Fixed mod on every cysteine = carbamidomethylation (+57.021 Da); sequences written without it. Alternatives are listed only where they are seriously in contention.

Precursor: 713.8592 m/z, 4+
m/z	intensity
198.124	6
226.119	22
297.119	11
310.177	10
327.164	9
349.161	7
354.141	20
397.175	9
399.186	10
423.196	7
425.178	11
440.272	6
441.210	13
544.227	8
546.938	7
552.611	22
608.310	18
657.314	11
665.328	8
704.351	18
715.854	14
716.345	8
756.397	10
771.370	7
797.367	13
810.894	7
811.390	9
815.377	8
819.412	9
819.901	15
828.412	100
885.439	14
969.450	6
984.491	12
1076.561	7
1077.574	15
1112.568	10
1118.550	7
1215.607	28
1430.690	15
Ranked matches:
* ATPTESELASPIPQTNPGSYEELHRK	0.60
* other	0.40
Measured neutral mass: 2851.408 Da
Marked peaks:
198.124	6	int. PQ-CO
226.119	22	int. PQ
297.119	11	unassigned
310.177	10	unassigned
327.164	9	int. PQT
349.161	7	unassigned
354.141	20	unassigned
397.175	9	unassigned
399.186	10	unassigned
423.196	7	unassigned
425.178	11	unassigned
440.272	6	y3
441.210	13	int. PQTN
544.227	8	int. PTESE
546.938	7	unassigned
552.611	22	y14+++
608.310	18	y10++
657.314	11	unassigned
665.328	8	y11++
704.351	18	unassigned
715.854	14	y12++
716.345	8	unassigned
756.397	10	unassigned
771.370	7	y13-NH3++
797.367	13	unassigned
810.894	7	unassigned
811.390	9	b8-H2O
815.377	8	unassigned
819.412	9	y14-H2O++
819.901	15	y14-NH3++
828.412	100	y14++
885.439	14	unassigned
969.450	6	b10-H2O
984.491	12	unassigned
1076.561	7	unassigned
1077.574	15	unassigned
1112.568	10	unassigned
1118.550	7	y9
1215.607	28	y10
1430.690	15	y12

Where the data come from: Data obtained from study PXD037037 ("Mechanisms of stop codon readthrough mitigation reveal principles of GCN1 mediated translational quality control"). The study's record names Caenorhabditis elegans and Homo sapiens. Proteins were subjected to digestion with trypsin. These are HCD spectra acquired on Q Exactive HF.